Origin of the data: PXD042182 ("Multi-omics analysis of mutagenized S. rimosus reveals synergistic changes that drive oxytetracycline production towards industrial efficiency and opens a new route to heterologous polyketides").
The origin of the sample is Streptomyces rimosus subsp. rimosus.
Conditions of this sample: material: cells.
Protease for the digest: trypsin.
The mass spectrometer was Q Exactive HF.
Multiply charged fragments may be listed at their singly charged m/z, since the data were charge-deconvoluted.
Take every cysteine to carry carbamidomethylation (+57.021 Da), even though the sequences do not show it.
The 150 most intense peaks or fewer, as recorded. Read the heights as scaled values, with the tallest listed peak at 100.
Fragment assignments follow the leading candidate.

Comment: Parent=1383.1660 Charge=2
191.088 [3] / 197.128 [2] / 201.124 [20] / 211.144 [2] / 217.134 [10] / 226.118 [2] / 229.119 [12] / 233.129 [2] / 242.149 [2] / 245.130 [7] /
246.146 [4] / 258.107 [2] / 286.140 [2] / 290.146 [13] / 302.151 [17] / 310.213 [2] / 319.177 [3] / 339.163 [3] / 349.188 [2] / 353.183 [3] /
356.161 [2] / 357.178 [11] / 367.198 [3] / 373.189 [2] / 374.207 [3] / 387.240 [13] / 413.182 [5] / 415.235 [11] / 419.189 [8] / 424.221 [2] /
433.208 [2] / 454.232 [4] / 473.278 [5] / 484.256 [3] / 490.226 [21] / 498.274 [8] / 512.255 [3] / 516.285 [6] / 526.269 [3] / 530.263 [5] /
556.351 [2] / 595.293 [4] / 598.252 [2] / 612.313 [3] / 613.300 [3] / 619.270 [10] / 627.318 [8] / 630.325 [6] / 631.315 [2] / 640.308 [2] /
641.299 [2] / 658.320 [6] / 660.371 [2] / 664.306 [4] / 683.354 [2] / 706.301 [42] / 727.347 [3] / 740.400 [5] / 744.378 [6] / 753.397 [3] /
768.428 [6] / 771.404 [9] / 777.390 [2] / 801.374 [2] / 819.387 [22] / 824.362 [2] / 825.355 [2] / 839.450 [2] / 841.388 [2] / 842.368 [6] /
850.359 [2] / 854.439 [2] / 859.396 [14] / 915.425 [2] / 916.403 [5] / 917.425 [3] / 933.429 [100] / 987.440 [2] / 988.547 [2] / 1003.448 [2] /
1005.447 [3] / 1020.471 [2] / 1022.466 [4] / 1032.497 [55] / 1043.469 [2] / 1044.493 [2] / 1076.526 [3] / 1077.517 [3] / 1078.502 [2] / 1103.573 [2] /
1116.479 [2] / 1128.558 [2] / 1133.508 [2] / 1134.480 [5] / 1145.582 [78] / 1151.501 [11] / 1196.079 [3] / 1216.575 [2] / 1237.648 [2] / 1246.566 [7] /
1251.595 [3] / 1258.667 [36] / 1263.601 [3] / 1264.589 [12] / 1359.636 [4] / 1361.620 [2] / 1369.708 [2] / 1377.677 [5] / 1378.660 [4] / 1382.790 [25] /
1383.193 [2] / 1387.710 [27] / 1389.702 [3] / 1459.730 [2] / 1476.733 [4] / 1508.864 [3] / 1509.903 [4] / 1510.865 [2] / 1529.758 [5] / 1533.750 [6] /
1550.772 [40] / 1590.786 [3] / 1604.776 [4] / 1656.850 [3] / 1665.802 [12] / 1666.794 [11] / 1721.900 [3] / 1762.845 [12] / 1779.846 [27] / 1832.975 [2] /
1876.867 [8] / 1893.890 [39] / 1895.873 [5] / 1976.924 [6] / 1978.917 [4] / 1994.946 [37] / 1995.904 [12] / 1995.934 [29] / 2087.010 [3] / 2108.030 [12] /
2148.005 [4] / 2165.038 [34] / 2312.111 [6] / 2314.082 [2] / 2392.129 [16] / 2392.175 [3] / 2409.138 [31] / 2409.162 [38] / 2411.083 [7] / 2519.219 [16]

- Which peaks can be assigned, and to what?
  a2 at 201.12, int PF-CO at 217.13, int QP at 226.12, b2 at 229.12, int LQ at 242.15, int PF at 245.13, y2 at 290.15, int PFG at 302.15, b3-H2O at 339.16, b3 at 357.18, int QPF at 373.19, int PFGL at 415.24, y3 at 419.19, b4 at 454.23, y4 at 490.23, int PFGLT at 516.29, y5 at 619.27, a6 at 630.33, b6-H2O at 640.31, b6-NH3 at 641.30, b6 at 658.32, y6 at 706.30, b7-H2O at 753.40, b7 at 771.40, y7-H2O at 801.37, y7 at 819.39, b8-H2O at 854.44, y8-H2O at 915.43, y8-NH3 at 916.40, y8 at 933.43, y9 at 1032.50, y10-NH3 at 1128.56, y10 at 1145.58, y21-H2O++ at 1196.08, y11 at 1258.67, y12-H2O at 1369.71, y12 at 1387.71, y13-NH3 at 1533.75, y13 at 1550.77, y14 at 1665.80, y14 isotope at 1666.79, y15 at 1779.85, y16-NH3 at 1876.87, y16 at 1893.89, y17-H2O at 1976.92, y17 at 1994.95, y17 isotope at 1995.93, y18 at 2108.03, y19-NH3 at 2148.01, y19 at 2165.04, y20 at 2312.11, y21-NH3 at 2392.13, y21 at 2409.16, y22-H2O at 2519.22

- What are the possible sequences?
  DLQPFGLTNNDYEILVNLSEAEDR (high, 99%)

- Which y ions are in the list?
  y2, y3, y4, y5, y6, y7, y8, y9, y10, y11, y12, y13, y14, y15, y16, y17, y18, y19, y20 and y21.

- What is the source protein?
  Transcriptional repressor MprA (SRIMR7_12405, A0ABY3Z397), residues 35 to 58.

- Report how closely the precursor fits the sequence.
  Theoretical m/z = 1383.1669, thus error = -0.6 ppm.